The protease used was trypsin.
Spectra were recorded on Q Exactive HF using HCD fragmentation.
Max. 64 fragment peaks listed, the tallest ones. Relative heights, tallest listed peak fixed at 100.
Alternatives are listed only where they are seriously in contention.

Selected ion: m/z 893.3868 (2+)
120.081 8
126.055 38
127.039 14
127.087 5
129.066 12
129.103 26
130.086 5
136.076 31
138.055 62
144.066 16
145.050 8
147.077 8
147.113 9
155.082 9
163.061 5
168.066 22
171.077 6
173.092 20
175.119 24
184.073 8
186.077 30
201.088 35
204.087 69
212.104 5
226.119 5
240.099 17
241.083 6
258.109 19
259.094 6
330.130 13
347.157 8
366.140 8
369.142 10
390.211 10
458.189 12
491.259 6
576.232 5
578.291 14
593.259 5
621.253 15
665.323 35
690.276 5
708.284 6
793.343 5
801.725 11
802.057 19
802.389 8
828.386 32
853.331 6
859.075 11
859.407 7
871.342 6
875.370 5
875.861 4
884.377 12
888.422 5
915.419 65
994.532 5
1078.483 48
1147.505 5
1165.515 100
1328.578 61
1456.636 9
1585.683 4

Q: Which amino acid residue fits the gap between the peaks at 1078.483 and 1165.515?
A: A residue mass of 87.032, that of serine (S), matches the observed gap of 87.032.

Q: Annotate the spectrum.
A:
m/z 175.119: y1 +R
m/z 390.211: y3 +SQ
m/z 491.259: y4 +T
m/z 578.291: y5 +S
m/z 665.323: y6 +S
m/z 828.386: y7 +Y
m/z 915.419: y8 +S
m/z 1078.483: y9 +Y
m/z 1165.515: y10 +S
m/z 1328.578: y11 +Y
m/z 1456.636: y12 +Q
m/z 1585.683: y13 +E
m/z 793.343: y13++
m/z 201.088: b2 +AE
m/z 330.130: b3 +E
m/z 458.189: b4 +Q
m/z 621.253: b5 +Y
m/z 708.284: b6 +S
m/z 871.342: b7 +Y
m/z 1147.505: y10-H2O
m/z 690.276: b6-H2O
m/z 853.331: b7-H2O
m/z 173.092: a2
m/z 593.259: a5
m/z 884.377: precursor-H2O++
m/z 240.099: int EQ-H2O
m/z 241.083: int EE-H2O
m/z 258.109: int EQ
m/z 259.094: int EE
m/z 136.076: Imm-Y

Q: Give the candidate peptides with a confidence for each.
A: AEEQYSYSYSSTSQR
Assignment confidence: firm

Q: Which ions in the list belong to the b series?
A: b2, b3, b4, b5, b6 and b7.

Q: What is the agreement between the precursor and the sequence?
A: The calculated m/z equals 893.3817; accordingly, the error equals +5.7 ppm.